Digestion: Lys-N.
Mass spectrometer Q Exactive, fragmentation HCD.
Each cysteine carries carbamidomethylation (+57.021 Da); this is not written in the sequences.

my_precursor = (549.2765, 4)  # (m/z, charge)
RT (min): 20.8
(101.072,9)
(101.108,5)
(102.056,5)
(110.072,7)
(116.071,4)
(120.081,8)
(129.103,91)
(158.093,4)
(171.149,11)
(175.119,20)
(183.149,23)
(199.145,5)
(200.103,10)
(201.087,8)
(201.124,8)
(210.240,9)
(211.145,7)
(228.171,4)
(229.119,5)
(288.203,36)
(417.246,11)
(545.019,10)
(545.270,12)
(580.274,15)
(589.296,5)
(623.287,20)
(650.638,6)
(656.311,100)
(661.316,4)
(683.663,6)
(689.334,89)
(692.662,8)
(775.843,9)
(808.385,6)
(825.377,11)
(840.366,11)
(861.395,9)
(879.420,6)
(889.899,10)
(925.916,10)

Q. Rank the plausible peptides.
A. KVVETCRNNFNSRGDELR - 99%

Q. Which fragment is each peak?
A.
* 101.108 = a1
* 102.056 = E immonium
* 120.081 = F immonium
* 158.093 = y1-NH3
* 171.149 = int(VV-CO)
* 175.119 = y1
* 199.145 = int(VV)
* 201.124 = int(VE-CO)
* 211.145 = b2-NH3
* 228.171 = b2
* 229.119 = int(VE)
* 288.203 = y2
* 417.246 = y3
* 545.019 = precursor-NH3^4+
* 545.270 = precursor-NH3^4+ M+1
* 580.274 = y14^3+
* 589.296 = y5
* 623.287 = y15^3+
* 656.311 = y16^3+
* 661.316 = y11^2+
* 689.334 = y17^3+
* 861.395 = y14-NH3^2+
* 925.916 = y15-NH3^2+

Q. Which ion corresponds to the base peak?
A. The peak at m/z 656.311 is y16^3+: the last 16 residues (VETCRNNFNSRGDELR), charge 3+.

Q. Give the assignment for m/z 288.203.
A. m/z: 288.203 | Ion: y2 | Description: the last 2 residues (LR), charge 1+